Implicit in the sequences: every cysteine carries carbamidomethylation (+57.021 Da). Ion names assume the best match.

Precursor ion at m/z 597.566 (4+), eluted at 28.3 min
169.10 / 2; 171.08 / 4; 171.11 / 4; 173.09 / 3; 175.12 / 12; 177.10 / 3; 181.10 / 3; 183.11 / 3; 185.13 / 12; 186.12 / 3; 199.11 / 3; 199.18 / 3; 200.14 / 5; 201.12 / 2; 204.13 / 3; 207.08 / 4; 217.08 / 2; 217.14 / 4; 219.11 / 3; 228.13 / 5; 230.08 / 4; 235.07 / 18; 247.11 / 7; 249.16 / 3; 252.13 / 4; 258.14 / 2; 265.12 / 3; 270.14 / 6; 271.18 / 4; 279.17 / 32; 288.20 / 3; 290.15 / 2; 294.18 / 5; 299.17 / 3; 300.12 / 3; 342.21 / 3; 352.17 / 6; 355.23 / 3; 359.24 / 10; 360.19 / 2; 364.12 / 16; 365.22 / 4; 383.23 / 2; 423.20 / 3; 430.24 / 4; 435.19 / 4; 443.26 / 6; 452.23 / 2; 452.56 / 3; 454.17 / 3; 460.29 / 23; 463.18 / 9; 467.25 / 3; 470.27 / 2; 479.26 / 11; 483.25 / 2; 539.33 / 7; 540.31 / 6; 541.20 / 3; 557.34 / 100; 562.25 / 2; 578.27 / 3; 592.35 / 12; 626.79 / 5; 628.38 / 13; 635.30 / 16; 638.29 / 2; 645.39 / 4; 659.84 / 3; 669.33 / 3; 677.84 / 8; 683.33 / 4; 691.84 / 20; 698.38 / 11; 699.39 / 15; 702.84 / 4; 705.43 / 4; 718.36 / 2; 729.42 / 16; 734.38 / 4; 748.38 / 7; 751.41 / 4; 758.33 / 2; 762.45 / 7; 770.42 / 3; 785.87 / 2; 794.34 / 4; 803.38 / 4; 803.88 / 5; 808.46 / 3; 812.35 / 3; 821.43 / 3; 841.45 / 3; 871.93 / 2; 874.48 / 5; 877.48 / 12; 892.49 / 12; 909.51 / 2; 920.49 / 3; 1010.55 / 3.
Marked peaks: 175.12 (y1 +R), 288.20 (y2 +I), 359.24 (y3 +A), 460.29 (y4 +T), 557.34 (y5 +P), 279.17 (y5^2), 628.38 (y6 +A), 729.42 (y7 +T), 365.22 (y7^2), 892.49 (y8 +Y), 235.07 (b2 +M(ox)S), 364.12 (b3 +E), 463.18 (b4 +V), 562.25 (b5 +V), 578.27 (b10^2), 635.30 (b11^2 +N), 691.84 (b12^2 +I), 748.38 (b13^2 +L), 271.18 (y2-NH3), 342.21 (y3-NH3), 443.26 (y4-NH3), 539.33 (y5-H2O), 540.31 (y5-NH3), 874.48 (y8-H2O), 171.08 (b2-CH4SO), 300.12 (b3-CH4SO), 626.79 (b11-NH3^2), 683.33 (b12-NH3^2), 207.08 (a2), 435.19 (a4), 169.10 (internal AP), 171.11 (internal PT-CO), 173.09 (internal TA), 181.10 (internal PT-H2O), 185.13 (internal AI), 199.11 (internal PT), 200.14 (internal NI-CO), 217.08 (internal SE), 228.13 (internal NI), 247.11 (internal YT-H2O), 252.13 (internal TAP-H2O), 265.12 (internal YT), 270.14 (internal TAP), 383.23 (internal PTAI)
Top candidate: M(ox)SEVVDKHNVNILYTAPTAIR
Certainty: 99%
Also possible: none found
Mods: oxidation on M1; Explained intensity: 65%; Cleavages seen: 15 of 20; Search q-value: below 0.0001; Protein: Acetyl-coenzyme A synthetase (acs, B6EN99); Location: 342-362; Neutral mass: 2386.235 Da; Order not shown by the fragments: M1-S2, D6-V10

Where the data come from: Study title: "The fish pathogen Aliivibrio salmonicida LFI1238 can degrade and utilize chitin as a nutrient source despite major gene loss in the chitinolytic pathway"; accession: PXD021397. Biological source: Aliivibrio salmonicida LFI1238. Proteolysis was carried out with trypsin. Recorded with HCD fragmentation (instrument: Q Exactive).